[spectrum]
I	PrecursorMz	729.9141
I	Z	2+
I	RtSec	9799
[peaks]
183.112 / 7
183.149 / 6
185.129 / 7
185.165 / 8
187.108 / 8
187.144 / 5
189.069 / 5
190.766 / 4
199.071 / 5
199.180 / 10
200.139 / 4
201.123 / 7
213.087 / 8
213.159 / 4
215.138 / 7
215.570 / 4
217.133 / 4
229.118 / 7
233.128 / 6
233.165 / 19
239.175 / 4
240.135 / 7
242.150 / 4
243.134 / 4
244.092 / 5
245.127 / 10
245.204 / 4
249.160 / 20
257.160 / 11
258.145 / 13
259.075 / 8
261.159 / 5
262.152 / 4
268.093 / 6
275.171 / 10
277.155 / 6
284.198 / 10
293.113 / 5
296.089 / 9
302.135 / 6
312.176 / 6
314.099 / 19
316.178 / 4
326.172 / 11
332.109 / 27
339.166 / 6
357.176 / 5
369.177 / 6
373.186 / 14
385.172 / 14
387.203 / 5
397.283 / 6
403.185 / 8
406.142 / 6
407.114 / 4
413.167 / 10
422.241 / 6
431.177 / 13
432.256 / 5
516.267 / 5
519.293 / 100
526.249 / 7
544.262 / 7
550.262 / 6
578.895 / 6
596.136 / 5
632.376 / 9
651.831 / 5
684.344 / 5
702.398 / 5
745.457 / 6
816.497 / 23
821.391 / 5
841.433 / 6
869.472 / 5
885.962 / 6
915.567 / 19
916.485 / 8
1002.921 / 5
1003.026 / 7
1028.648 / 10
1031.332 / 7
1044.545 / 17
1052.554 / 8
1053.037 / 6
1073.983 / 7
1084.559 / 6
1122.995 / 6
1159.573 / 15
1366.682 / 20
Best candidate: ESDVIVALIPFQK
Match confidence: confident
PTMs: none
Chemical formula: C68H111N15O20
Theoretical neutral mass: 1457.8130 Da
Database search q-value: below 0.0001
From protein: GTPase Era (era, Q8KFN3)
Residues the ladder does not order: E1-D3, Q12-K13
Annotated peaks:
- 199.071: b2-18
- 257.160: y2-18
- 258.145: y2-17
- 275.171: y2
- 284.198: int IVA
- 302.135: int SDV
- 314.099: b3-18
- 332.109: b3
- 373.186: int PFQ
- 397.283: int IVAL
- 403.185: a4
- 413.167: b4-18
- 422.241: y3
- 431.177: b4
- 516.267: a5
- 519.293: y4
- 526.249: b5-18
- 544.262: b5
- 632.376: y5
- 745.457: y6
- 816.497: y7
- 915.567: y8
- 1028.648: y9

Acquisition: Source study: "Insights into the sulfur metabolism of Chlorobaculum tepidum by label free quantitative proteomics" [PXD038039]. The origin of the sample is Chlorobaculum tepidum TLS. Conditions of this sample: material: whole cell lysate; time: 40 hours post incubation. Cleaved with trypsin. Fragmentation method: HCD.